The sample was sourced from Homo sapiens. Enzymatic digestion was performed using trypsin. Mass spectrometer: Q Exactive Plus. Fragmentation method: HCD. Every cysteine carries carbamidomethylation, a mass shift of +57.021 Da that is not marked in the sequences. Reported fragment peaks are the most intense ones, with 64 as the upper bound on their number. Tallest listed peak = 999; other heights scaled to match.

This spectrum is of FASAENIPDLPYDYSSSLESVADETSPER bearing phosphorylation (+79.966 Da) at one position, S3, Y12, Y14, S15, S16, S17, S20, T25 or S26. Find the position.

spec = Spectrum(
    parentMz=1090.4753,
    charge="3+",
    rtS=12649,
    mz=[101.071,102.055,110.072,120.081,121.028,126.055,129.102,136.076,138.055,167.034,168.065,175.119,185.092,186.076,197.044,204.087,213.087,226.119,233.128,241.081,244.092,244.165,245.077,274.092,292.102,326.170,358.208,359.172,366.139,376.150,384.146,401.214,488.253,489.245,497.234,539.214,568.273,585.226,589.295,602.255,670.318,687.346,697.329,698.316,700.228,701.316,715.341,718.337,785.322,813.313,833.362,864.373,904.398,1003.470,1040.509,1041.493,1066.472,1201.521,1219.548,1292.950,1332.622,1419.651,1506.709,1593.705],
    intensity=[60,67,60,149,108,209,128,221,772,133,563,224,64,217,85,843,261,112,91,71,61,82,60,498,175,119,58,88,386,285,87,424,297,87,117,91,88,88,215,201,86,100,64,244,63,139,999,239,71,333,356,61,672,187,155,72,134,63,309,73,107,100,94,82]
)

So it is S3: FAS(ph)AENIPDLPYDYSSSLESVADETSPER. There is a fit between b_6 at 700.228, b_7 at 813.313 and y_19^2 at 1066.472 and S3, and none between b_6 at 700.228, b_7 at 813.313 and y_19^2 at 1066.472 and Y12. b_6 at 700.228, b_7 at 813.313 and y_19^2 at 1066.472 will fit S3 but will not fit Y14. ion(s): b_7 at 813.313, y_19^2 at 1066.472 and y_15 at 1593.705 | fits: S3 | does not fit: S15.

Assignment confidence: 0.99
Marked peaks: 715.341: b_7-H3PO4; 904.398: y_8; 401.214: y_3; 833.362: y_7; 813.313: b_7; 1219.548: y_11; 488.253: y_4; 376.150: internal PYD; 213.087: internal PD; 718.337: y_6; 175.119: y_1; 136.076: imm Y; 589.295: y_5; 602.255: b_6-H3PO4; 1003.470: y_9; 1040.509: b_10-H3PO4; 120.081: imm F; 701.316: y_6-NH3; 1066.472: y_19^2; 326.170: internal IPD; 1332.622: y_12; 1419.651: y_13; 1506.709: y_14; 539.214: internal PYDY; 359.172: b_4-H3PO4; 1593.705: y_15; 785.322: a_7; 102.055: imm E; 185.092: internal SP; 700.228: b_6; 1201.521: y_11-H2O; 244.092: internal EN; 245.077: internal DE